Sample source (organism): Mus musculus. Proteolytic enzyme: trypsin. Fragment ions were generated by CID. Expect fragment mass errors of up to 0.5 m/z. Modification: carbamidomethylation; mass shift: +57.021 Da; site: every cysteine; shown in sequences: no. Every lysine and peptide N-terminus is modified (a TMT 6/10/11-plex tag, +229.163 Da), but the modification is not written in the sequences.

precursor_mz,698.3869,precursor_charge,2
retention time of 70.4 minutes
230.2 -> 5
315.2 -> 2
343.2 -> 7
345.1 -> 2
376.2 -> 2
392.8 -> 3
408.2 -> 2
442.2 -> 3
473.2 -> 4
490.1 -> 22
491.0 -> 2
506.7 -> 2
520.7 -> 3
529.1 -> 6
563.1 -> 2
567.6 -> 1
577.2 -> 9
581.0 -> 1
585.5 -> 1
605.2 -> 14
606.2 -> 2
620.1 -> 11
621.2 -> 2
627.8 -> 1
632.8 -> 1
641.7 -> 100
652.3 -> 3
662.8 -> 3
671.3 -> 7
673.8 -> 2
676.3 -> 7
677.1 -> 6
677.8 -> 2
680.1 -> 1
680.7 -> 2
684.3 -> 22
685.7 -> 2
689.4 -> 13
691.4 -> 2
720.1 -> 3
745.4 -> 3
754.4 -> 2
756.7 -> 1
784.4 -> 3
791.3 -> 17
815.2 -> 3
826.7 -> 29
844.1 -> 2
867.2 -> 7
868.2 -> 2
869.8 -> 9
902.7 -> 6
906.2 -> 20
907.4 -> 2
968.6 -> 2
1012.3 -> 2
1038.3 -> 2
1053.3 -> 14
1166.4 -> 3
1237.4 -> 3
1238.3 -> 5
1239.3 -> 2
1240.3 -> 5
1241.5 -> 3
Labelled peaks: 376.2 = y1 | 490.1 = y2 | 605.2 = y3 | 720.1 = y4 | 867.2 = y5 | 1053.3 = y6 | 343.2 = b1 | 529.1 = b2 | 676.3 = b3 | 791.3 = b4 | 906.2 = b5 | 473.2 = y2-NH3 | 689.4 = precursor-H2O++ | 491.0 = y2 isotope | 606.2 = y3 isotope | 868.2 = y5 isotope | 907.4 = b5 isotope
Rank 1: LWFDDNK
Conf.: 0.99
Other contenders: nothing close
Molecular formula: C60[13C]8H100N12[15N]2O17
Calculated monoisotopic mass: 1394.7600 Da
Error: -0.5 ppm
Explained intensity: 33%
Cleavages seen: 6 of 6
Species: Mus musculus